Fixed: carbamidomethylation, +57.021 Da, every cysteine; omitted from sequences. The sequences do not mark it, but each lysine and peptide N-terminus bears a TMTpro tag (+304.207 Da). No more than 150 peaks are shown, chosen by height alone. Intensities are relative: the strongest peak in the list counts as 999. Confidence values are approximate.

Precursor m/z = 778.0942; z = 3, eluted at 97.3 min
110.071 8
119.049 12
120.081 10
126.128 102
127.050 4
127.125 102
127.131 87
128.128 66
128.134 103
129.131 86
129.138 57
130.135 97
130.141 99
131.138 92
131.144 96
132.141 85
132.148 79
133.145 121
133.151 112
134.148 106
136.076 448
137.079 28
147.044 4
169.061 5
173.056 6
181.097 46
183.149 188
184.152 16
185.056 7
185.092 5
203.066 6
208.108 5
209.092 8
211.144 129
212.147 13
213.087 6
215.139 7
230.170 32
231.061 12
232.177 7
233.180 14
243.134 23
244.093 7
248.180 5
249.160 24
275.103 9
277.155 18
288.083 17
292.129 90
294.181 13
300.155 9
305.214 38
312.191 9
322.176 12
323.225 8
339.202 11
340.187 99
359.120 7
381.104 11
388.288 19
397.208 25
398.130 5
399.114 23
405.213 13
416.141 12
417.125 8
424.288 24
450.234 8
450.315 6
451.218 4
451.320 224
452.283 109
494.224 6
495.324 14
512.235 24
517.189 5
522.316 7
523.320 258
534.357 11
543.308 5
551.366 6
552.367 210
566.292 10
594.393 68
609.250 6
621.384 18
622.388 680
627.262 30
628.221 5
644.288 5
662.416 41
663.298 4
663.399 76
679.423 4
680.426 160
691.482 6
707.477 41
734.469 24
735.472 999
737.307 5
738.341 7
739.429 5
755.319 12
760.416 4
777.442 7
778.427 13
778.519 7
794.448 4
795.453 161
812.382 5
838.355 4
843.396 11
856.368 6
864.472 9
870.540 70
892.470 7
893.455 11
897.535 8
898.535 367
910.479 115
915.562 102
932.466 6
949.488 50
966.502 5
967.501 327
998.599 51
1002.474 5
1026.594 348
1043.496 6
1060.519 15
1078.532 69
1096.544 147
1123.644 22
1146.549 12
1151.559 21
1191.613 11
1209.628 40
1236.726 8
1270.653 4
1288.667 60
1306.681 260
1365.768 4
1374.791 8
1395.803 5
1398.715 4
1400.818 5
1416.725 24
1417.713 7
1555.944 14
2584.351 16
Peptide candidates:
1) FAVLYQPLEGN[Deamidated]DQTK | 0.99
PTMs: deamidation on N11; Chemical formula: C94[13C]14H168N20[15N]4O32; Calculated monoisotopic mass: 2331.2608 Da; Explained intensity: 92%; Bonds covered: 14 of 14; Order not fixed by the main ion series: none
Interpreted peaks: imm(F) at 120.081; reporter at 126.128; reporter at 127.125; reporter at 127.131; reporter at 128.128; reporter at 128.134; reporter at 129.131; reporter at 129.138; reporter at 130.135; reporter at 130.141; reporter at 131.138; reporter at 131.144; reporter at 132.141; reporter at 132.148; reporter at 133.145; reporter at 133.151; reporter at 134.148; imm(Y) at 136.076; imm(Y) M+1 at 137.079; int. GN[Deamidated] at 173.056; int. PL-CO at 183.149; int. PL-CO M+1 at 184.152; int. N[Deamidated]D-CO at 203.066; int. PL at 211.144; int. PL M+1 at 212.147; int. LE-CO at 215.139; int. N[Deamidated]D at 231.061; int. LE at 243.134; int. DQ at 244.093; int. LY-CO at 249.160; int. LY at 277.155; int. GN[Deamidated]D at 288.083; int. YQ at 292.129; int. LEG at 300.155; intact tag at 305.214; int. PLE-H2O at 322.176; int. QPL at 339.202; int. PLE at 340.187; int. N[Deamidated]DQ at 359.120; int. PLEG at 397.208; int. LYQ at 405.213; int. GN[Deamidated]DQ at 416.141; int. EGN[Deamidated]D at 417.125; a1 at 424.288; y1 at 451.320; b1 at 452.283; a2 at 495.324; int. PLEGN[Deamidated] at 512.235; b2 at 523.320; y2-H2O at 534.357; y2 at 552.367; a3 at 594.393; b3 at 622.388; int. PLEGN[Deamidated]D at 627.262; y3-H2O at 662.416; y3-NH3 at 663.399; y3 at 680.426; a4 at 707.477; b4 at 735.472; y4-H2O at 777.442; y4 at 795.453; a5 at 870.540; y5-H2O at 892.470; y5-NH3 at 893.455; b5 at 898.535; y5 at 910.479; y6-H2O at 949.488; y6 at 967.501; a6 at 998.599; b6 at 1026.594; y7-H2O at 1078.532; y7 at 1096.544; b7 at 1123.644; y8-H2O at 1191.613; y8 at 1209.628; b8 at 1236.726; y9-H2O at 1288.667; y9 at 1306.681; b9 at 1365.768; y10-H2O at 1416.725

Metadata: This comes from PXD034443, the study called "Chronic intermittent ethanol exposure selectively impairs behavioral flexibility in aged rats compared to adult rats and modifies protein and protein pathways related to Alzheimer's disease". Taxonomy: Rattus norvegicus. The sample: material: hippocampus; time: young adult (8 weeks old at start); tmt mix: ethanol gavage and water gavage rats; fraction: 8. Protein cleavage by trypsin. Analysis was carried out on Q Exactive HF.